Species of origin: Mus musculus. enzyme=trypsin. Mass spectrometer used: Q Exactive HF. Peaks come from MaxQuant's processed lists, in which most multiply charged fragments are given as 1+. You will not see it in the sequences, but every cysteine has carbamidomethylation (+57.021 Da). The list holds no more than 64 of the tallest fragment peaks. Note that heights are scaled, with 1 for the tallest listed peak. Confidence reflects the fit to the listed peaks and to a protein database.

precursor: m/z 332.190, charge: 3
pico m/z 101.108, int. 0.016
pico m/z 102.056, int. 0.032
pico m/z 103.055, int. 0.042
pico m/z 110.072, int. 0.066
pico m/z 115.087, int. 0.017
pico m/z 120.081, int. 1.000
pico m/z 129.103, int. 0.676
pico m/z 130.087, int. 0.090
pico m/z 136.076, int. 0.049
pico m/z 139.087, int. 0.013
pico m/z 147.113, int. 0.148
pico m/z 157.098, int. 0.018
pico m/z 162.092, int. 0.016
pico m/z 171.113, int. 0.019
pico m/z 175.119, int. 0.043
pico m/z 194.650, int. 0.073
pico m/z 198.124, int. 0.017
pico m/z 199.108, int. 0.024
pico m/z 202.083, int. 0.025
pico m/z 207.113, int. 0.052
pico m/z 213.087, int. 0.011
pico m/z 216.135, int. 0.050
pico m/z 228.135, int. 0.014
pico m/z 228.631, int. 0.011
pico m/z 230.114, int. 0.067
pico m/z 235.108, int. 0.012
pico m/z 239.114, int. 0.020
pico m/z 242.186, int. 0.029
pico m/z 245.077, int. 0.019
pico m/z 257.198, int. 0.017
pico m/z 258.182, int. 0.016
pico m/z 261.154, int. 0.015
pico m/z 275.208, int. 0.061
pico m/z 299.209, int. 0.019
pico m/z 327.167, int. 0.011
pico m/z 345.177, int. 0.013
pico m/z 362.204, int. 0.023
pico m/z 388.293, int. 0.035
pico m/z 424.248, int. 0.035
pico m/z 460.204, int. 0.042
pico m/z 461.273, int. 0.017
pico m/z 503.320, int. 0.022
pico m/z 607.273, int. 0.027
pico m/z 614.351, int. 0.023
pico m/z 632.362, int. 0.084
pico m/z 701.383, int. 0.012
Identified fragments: 147.113 = y1, 275.208 = y2, 388.293 = y3, 194.650 = y3^2, 503.320 = y4, 632.362 = y5, 424.248 = y7^2, 235.108 = b2, 607.273 = b5, 129.103 = y1-H2O, 130.087 = y1-NH3, 257.198 = y2-H2O, 258.182 = y2-NH3, 614.351 = y5-H2O, 207.113 = a2, 198.124 = internal SK-H2O, 216.135 = internal SK, 242.186 = internal LK, 245.077 = internal ED, 327.167 = internal SKE-H2O, 345.177 = internal SKE, 460.204 = internal SKED, 101.108 = immonium K, 102.056 = immonium E, 120.081 = immonium F
Peptide: FSKEDLKK, 0.99
Mods: none
Formula: C45H75N11O14
Calculated monoisotopic mass: 993.5495 Da
Share of listed intensity explained: 83%
Precursor neutral mass: 993.548 Da